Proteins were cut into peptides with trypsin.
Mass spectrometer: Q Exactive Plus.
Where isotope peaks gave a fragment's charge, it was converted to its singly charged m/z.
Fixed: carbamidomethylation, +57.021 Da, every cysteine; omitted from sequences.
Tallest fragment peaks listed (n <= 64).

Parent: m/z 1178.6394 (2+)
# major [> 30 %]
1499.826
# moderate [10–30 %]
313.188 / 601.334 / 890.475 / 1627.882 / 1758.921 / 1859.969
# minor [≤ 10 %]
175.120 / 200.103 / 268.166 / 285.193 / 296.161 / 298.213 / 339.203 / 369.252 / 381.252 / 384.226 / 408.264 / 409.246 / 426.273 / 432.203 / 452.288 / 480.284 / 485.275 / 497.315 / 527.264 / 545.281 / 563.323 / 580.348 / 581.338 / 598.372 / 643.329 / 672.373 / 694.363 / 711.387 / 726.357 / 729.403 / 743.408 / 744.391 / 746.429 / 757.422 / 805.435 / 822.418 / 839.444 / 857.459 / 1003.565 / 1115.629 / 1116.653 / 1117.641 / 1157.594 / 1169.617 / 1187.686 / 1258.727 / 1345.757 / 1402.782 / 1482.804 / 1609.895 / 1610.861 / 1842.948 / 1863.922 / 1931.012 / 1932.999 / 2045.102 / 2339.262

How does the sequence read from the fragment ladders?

The precursor's neutral mass is 2355.264 Da, given m/z 1178.6394 and charge 2+.

y ladder, read from the C-terminal end, beginning with water plus a proton (19.018):
y1 175.120: +156.102 = R
y 601.334: +426.214 = a gap, not read here
y 672.373: +71.039 = A
y 743.408: +71.035 = A
y 890.475: +147.067 = F
y 1003.565: +113.090 = L/I
y 1116.653: +113.088 = L/I
y 1187.686: +71.033 = A
y 1258.727: +71.041 = A
y 1345.757: +87.030 = S
y 1402.782: +57.025 = G
y 1499.826: +97.044 = P
y 1627.882: +128.056 = Q
y 1758.921: +131.039 = M
y 1859.969: +101.048 = T
y 1931.012: +71.043 = A
Remaining mass between the last y ion and MH+: 425.26 = a gap, not read here

b ladder (N-terminus first), start = proton (1.007):
b2 200.103: +199.096 = a gap (could be A + Q, in either order)
b3 313.188: +113.085 = L/I
b4 426.273: +113.085 = L/I
b5 497.315: +71.042 = A
b7 729.403: +232.088 = a gap (could be M + T, in either order)
b8 857.459: +128.056 = Q
b 1169.617: +312.158 = a gap, not read here

Together the steps give {199.096}LLATMQPGSAALLFAA{426.214}R, with each open stretch written as its mass. L stands for leucine or isoleucine, which have the same mass.

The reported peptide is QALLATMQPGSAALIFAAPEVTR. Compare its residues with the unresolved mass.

199.096: QA, 199.096 by calculation
426.214: PEVT, 426.211 by calculation
Peptide mass: 2355.262 Da (calculated).

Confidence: 0.99
Ion assignments: 175.120 [y_1]; 200.103 [b_2]; 285.193 [a_3]; 296.161 [b_3-NH3]; 298.213 [int ALL]; 313.188 [b_3]; 369.252 [int ALLA]; 408.264 [b_4-H2O]; 409.246 [b_4-NH3]; 426.273 [b_4]; 480.284 [b_5-NH3]; 497.315 [b_5]; 580.348 [b_6-H2O]; 581.338 [b_6-NH3]; 601.334 [y_5]; 672.373 [y_6]; 711.387 [b_7-H2O]; 729.403 [b_7]; 743.408 [y_7]; 805.435 [y_16-H2O(2+)]; 839.444 [b_8-H2O]; 857.459 [b_8]; 890.475 [y_8]; 1003.565 [y_9]; 1116.653 [y_10]; 1169.617 [b_12]; 1187.686 [y_11]; 1258.727 [y_12]; 1345.757 [y_13]; 1402.782 [y_14]; 1482.804 [y_15-NH3]; 1499.826 [y_15]; 1609.895 [y_16-H2O]; 1610.861 [y_16-NH3]; 1627.882 [y_16]; 1758.921 [y_17]; 1842.948 [y_18-NH3]; 1859.969 [y_18]; 1931.012 [y_19]